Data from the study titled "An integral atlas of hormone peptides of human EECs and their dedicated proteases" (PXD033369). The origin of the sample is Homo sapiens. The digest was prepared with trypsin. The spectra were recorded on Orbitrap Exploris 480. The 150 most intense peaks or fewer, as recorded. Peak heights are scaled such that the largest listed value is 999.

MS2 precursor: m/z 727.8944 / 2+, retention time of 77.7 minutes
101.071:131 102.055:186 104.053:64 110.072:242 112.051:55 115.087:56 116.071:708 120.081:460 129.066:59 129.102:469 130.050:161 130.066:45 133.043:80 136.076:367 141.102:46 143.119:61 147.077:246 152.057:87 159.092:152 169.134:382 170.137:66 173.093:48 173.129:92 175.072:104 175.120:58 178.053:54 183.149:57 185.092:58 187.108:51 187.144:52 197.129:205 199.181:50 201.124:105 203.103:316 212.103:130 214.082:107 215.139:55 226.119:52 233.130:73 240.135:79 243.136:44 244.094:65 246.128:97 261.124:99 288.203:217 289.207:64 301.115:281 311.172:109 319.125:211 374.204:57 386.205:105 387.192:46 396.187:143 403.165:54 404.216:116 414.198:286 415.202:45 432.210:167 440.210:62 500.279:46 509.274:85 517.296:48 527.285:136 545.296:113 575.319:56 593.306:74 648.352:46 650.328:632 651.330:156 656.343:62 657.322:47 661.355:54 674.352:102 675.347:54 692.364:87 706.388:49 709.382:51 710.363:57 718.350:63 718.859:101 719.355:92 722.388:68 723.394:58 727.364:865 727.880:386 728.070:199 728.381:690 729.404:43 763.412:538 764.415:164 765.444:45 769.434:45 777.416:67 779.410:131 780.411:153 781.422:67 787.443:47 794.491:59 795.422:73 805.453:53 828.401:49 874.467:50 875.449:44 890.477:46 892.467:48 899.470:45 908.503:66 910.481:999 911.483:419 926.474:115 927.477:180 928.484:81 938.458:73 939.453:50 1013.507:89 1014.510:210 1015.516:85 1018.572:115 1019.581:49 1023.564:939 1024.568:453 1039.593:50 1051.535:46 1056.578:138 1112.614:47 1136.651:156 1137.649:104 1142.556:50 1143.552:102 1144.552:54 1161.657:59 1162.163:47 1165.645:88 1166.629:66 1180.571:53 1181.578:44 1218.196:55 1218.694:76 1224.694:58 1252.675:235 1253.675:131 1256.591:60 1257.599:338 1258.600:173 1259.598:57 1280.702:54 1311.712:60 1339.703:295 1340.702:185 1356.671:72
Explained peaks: 116.071 is y1, 203.103 is y2, 593.306 is y5, 650.328 is y6, 763.412 is y7, 910.481 is y8, 1023.564 is y9, 1136.651 is y10, 1280.702 is y12, 175.072 is b2, 319.125 is b4, 432.210 is b5, 545.296 is b6, 692.364 is b7, 805.453 is b8, 1018.572 is b10, 1165.645 is b11, 1252.675 is b12, 1339.703 is b13, 185.092 is y2-H2O, 892.467 is y8-H2O, 214.082 is b3-H2O, 301.115 is b4-H2O, 414.198 is b5-H2O, 527.285 is b6-H2O, 674.352 is b7-H2O, 787.443 is b8-H2O, 661.355 is b13-H2O^2+, 147.077 is a2, 404.216 is a5, 517.296 is a6, 1137.649 is a11, 1311.712 is a13, 173.129 is int. SI-CO, 201.124 is int. SI, 120.081 is F immonium, 415.202 is b5-H2O isotope, 651.330 is y6 isotope, 764.415 is y7 isotope, 911.483 is y8 isotope, 1019.581 is b10 isotope, 1024.568 is y9 isotope, 1253.675 is b12 isotope, 1340.702 is b13 isotope
Peptide matches:
1) SSGSILFLGRFSSP, probability 99%
Molecular formula: C66H103N17O20
Error: +12.2 ppm
Explained intensity: 46%
Bond coverage: 11 of 13
From protein: Leukocyte elastase inhibitor (SERPINB1, P30740)
Taxon: Homo sapiens
Order not fixed by the main ion series: G3-S4